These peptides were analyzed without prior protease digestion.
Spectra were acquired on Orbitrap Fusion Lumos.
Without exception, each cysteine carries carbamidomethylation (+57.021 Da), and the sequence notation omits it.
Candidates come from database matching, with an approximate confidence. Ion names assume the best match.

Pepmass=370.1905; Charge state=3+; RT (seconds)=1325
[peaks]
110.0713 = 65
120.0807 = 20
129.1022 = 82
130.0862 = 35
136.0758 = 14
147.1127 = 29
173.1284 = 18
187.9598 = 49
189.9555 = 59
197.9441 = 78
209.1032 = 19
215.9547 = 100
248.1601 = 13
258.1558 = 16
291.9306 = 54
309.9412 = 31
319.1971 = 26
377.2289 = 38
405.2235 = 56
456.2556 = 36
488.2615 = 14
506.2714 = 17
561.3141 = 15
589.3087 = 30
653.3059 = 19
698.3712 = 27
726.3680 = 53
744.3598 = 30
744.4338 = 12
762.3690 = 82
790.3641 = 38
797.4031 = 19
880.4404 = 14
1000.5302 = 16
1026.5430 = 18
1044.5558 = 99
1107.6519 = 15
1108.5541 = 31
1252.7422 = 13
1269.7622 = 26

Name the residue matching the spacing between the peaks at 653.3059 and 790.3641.
A difference of 137.0582 is observed; it matches histidine (H), residue mass 137.0589.

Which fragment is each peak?
147.1127 (y1 +K), 248.1601 (y2 +T), 319.1971 (y3 +A), 456.2556 (y4 +H), 258.1558 (b2 +RT), 405.2235 (b3 +F), 653.3059 (b5 +M[Oxidation]T), 790.3641 (b6 +H), 129.1022 (y1-H2O), 130.0862 (y1-NH3), 488.2615 (b4-CH4SO), 589.3087 (b5-CH4SO), 726.3680 (b6-CH4SO), 797.4031 (b7-CH4SO), 377.2289 (a3), 762.3690 (a6), 1108.5541 (p), 110.0713 (Imm-H), 120.0807 (Imm-F)

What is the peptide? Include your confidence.
RTFM[Oxidation]THATK
Estimated confidence: 95%

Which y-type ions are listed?
y1, y2, y3 and y4.

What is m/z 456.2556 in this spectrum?
m/z 456.2556 is y4: the last 4 residues (HATK), charge 1+.

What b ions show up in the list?
b2, b3, b5 and b6.